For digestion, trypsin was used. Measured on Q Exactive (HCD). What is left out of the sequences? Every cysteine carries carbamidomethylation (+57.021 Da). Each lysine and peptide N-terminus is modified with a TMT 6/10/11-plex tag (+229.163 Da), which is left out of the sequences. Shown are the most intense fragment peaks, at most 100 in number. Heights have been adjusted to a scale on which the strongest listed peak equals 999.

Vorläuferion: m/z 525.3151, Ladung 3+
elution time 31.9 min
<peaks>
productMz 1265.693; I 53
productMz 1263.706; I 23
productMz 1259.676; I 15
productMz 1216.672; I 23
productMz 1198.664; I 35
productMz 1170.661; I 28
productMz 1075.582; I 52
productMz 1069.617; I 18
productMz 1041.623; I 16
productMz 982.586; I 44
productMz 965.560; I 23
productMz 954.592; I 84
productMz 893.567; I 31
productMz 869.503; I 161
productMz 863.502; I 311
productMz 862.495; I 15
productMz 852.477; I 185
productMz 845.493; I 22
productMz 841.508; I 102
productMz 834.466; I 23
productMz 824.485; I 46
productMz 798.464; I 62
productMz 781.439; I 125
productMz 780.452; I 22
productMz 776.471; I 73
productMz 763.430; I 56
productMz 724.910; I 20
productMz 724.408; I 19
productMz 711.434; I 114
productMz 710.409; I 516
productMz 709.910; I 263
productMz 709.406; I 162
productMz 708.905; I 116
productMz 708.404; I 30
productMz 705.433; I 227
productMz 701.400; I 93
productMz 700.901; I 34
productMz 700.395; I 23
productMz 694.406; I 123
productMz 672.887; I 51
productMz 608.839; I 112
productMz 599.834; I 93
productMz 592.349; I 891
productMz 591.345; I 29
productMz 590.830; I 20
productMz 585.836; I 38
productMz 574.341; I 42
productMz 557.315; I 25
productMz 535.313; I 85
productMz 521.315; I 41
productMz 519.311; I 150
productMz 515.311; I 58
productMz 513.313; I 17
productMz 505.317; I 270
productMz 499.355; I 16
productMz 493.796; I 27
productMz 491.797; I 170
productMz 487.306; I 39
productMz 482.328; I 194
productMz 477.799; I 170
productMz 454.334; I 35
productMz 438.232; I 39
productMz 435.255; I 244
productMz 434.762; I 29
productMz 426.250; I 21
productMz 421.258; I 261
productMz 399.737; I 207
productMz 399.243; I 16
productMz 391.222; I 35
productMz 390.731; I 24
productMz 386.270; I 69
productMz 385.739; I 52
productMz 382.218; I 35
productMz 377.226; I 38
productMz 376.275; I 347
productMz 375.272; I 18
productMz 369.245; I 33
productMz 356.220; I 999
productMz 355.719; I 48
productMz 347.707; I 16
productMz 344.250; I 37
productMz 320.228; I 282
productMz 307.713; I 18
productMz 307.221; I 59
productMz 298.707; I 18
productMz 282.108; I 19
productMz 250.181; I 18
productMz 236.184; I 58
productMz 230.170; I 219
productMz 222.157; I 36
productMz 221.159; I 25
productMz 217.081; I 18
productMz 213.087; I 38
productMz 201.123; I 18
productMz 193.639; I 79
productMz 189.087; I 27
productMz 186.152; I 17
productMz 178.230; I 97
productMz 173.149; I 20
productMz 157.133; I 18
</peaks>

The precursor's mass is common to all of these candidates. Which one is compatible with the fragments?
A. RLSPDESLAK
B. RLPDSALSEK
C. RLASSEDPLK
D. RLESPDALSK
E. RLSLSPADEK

B

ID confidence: 99%
Ions assigned: 189.087: internal-SE-28, 193.639: b1^2, 201.123: internal-LS, 213.087: internal-PD, 217.081: internal-SE, 230.170: cleaved tag, 250.181: b2^2, 298.707: b3^2, 347.707: b4-17^2, 356.220: b4^2, 376.275: y1, 386.270: b1, 390.731: b5-18^2, 391.222: b5-17^2, 399.737: b5^2, 426.250: b6-18^2, 435.255: b6^2, 482.328: b2-17, 487.306: y2-18, 491.797: b7^2, 499.355: b2, 505.317: y2, 519.311: parent-18^3, 535.313: b8^2, 574.341: y3-18, 585.836: y9-18^2, 590.830: b9-18^2, 592.349: y3, 599.834: b9^2, 694.406: b4-17, 705.433: y4, 711.434: b4, 776.471: y5, 780.452: b5-18, 781.439: b5-17, 798.464: b5, 841.508: a6, 845.493: y6-18, 852.477: b6-17, 863.502: y6, 869.503: b6, 954.592: a7, 965.560: b7-17, 982.586: b7, 1041.623: a8, 1069.617: b8, 1075.582: y8, 1170.661: y9-18, 1198.664: b9